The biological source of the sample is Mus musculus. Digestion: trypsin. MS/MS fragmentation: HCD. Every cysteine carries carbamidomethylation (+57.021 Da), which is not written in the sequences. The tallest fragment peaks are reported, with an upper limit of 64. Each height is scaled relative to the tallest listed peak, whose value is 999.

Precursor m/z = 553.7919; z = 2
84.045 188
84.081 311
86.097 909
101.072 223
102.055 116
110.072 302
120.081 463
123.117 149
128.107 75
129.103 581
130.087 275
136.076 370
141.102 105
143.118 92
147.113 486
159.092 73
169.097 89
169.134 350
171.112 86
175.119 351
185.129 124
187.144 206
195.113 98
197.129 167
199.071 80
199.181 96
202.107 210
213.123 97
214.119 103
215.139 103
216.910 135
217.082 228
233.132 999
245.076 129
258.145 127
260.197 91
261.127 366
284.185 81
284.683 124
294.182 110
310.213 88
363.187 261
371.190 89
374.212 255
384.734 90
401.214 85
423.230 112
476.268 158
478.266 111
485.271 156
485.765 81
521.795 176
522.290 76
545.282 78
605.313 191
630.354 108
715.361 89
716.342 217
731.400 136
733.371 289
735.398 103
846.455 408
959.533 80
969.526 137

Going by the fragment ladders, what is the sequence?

A neutral mass of 1105.569 Da follows from the precursor at m/z 553.7919 with charge 2+.

For the y series, read from the C-terminus and start from water plus a proton (19.018):
y1 147.113: +128.095 = K
y3 363.187: +216.074 = possibly D + T, or E + S (order not shown)
y4 476.268: +113.081 = L/I
y5 605.313: +129.045 = E
y6 733.371: +128.058 = Q
y7 846.455: +113.084 = L/I
y8 959.533: +113.078 = L/I
Final y -> MH+: 147.04 = M(+15.99)

Stepping through the b ions from the N-terminus, beginning from a proton (1.007):
b2 261.127: +260.120 = possibly L/I + M(+15.99), or P + Y (order not shown)
b3 374.212: +113.085 = L/I

These steps get as far as M[Oxidation]LLQEL[216.074 Da]K, leaving the gaps open. L stands for leucine or isoleucine, which have the same mass.

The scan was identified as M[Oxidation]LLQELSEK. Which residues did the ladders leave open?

216.074 = SE (calculated 216.075)
The peptide's calculated mass is 1105.569 Da.

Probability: 0.99
Ion assignments:
- y1 +K, 147.11
- y3 +SE, 363.19
- y4 +L, 476.27
- y5 +E, 605.31
- y6 +Q, 733.37
- y7 +L, 846.46
- y8 +L, 959.53
- b2 +M[Oxidation]L, 261.13
- b3 +L, 374.21
- y1-H2O, 129.10
- y1-NH3, 130.09
- y2-H2O, 258.15
- y6-H2O, 715.36
- y6-NH3, 716.34
- b2-CH4SO, 197.13
- b3-CH4SO, 310.21
- a2, 233.13
- parent-CH4SO++, 521.80
- parent-NH3++, 545.28
- int. SE-H2O, 199.07
- int. SE, 217.08
- int. LQE, 371.19
- E-H2O immonium, 84.05
- K-NH3 immonium, 84.08
- L/I immonium, 86.10
- Q immonium, 101.07
- E immonium, 102.06